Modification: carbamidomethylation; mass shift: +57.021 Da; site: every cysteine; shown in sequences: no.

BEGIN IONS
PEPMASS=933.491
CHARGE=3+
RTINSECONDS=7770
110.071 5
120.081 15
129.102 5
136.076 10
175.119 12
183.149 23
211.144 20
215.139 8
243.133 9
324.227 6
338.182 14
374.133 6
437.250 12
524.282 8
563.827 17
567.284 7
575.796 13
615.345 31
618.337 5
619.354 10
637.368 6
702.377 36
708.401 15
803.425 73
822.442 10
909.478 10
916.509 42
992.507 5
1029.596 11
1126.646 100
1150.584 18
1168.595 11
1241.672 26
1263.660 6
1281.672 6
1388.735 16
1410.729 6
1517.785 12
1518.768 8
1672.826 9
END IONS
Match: SIHVSLANSTGTIEFDPLLTSPETLR
Confidence: 0.99
Modifications: none
Explained intensity: 94%
Backbone bonds with an ion: 18 of 25
Species: Mus musculus
Order taken from the database: S1-H3, T10-T12, P22-L25
Peak assignments:
110.07: imm. H
120.08: imm. F
175.12: y1
183.15: int PL-CO
211.14: int PL
215.14: int TI
243.13: int IE
324.23: int PLL
338.18: b3
437.25: b4
524.28: b5
563.83: y10++
575.80: b12-H2O++
615.35: y5
619.35: b6-H2O
637.37: b6
702.38: y6
708.40: b7
803.43: y7
822.44: b8
909.48: b9
916.51: y8
992.51: b10-H2O
1029.60: y9
1126.65: y10
1150.58: b12-H2O
1168.60: b12
1241.67: y11
1263.66: b13-H2O
1281.67: b13
1388.74: y12
1410.73: b14
1517.79: y13
1672.83: b16

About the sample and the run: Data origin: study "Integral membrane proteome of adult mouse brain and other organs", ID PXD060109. Source species: Mus musculus. Sample conditions: genotype: wild type; material: intestine; extract: integral membrane fraction (carbonate-extracted); time: adult. Proteins were cut into peptides with trypsin.